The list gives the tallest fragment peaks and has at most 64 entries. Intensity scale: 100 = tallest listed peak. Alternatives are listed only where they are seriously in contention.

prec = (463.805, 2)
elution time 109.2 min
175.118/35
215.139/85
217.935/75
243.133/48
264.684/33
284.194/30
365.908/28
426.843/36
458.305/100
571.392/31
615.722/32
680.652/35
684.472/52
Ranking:
- EILIGLIR (prob. 99%)
Modified residues: none
Explained intensity: 61%
Bonds covered: 4 of 7
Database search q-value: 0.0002
Measured neutral mass: 925.595 Da
Peak labels: y1 +R (175.12) | y4 +GLI (458.31) | y5 +I (571.39) | y6 +L (684.47) | b2 +EI (243.13) | a2 (215.14) | internal LIG (284.19)

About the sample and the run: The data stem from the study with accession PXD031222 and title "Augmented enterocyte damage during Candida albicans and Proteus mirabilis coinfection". Species listed for the study: Candida albicans and Proteus mirabilis HI4320. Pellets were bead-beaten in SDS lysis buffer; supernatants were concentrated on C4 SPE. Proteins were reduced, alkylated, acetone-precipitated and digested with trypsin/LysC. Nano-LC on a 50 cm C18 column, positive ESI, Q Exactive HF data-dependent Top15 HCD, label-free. Sample details: strain: HI4320; medium: KBM cell culture medium; treatment: none (unconditioned medium); time: 5 h. Protease used: trypsin. MS/MS acquired on Q Exactive HF.